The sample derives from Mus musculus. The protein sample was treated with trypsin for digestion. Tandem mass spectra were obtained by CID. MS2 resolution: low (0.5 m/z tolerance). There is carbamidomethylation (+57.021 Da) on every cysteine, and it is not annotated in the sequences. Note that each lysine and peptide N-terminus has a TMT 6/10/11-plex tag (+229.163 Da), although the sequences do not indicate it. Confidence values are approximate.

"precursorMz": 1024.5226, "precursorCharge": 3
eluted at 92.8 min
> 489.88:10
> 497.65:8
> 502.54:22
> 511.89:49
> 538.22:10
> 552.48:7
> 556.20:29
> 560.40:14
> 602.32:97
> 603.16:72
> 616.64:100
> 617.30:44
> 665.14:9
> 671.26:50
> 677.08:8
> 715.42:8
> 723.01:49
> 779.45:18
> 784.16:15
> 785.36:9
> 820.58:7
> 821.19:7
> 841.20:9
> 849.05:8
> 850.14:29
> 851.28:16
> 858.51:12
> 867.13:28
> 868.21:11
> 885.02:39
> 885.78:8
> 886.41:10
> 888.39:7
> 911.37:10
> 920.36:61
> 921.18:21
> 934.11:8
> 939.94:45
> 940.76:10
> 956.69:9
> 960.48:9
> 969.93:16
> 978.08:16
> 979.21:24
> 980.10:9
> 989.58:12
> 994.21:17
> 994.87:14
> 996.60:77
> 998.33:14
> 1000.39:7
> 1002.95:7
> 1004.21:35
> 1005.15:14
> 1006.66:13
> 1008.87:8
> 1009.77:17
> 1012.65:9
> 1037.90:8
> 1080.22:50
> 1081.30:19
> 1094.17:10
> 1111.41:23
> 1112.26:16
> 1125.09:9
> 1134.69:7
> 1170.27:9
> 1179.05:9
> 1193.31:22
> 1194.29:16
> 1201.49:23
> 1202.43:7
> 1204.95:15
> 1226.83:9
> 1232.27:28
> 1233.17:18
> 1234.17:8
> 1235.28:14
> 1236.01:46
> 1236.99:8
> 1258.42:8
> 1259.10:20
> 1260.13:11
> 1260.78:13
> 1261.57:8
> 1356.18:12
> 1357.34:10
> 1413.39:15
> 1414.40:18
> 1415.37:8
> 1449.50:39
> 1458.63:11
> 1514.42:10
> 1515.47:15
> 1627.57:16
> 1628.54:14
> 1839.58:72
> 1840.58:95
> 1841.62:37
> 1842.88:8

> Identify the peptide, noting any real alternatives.
* PNDDITHPIPDLTGYITEGQIYVDR: 0.99

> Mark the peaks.
b7^2 511.89, b3 556.20, b9^2 616.64, y5 665.14, b4 671.26, b11^2 723.01, b12^2 779.45, b5 784.16, b13-H2O^2 820.58, y7 850.14, y7+i 851.28, b14^2 858.51, b6-H2O 867.13, b6-H2O+i 868.21, b6 885.02, y16^2 920.36, b15^2 939.94, y8 979.21, y8+i 980.10, b16^2 996.60, b7-H2O 1004.21, b7-H2O+i 1005.15, b17-H2O^2 1037.90, y9 1080.22, y9+i 1081.30, y19^2 1094.17, b18^2 1111.41, y10 1193.31, y10+i 1194.29, b9 1232.27, b9+i 1233.17, y22^2 1258.42, b21^2 1260.78, y12 1413.39, b24^2 1449.50, y13 1514.42, y14 1627.57, y14+i 1628.54, y16 1839.58, y16+i 1840.58

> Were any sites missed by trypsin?
There are none.

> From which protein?
V-type proton ATPase subunit B, brain isoform (Atp6v1b2, P62814), residues 357 to 381.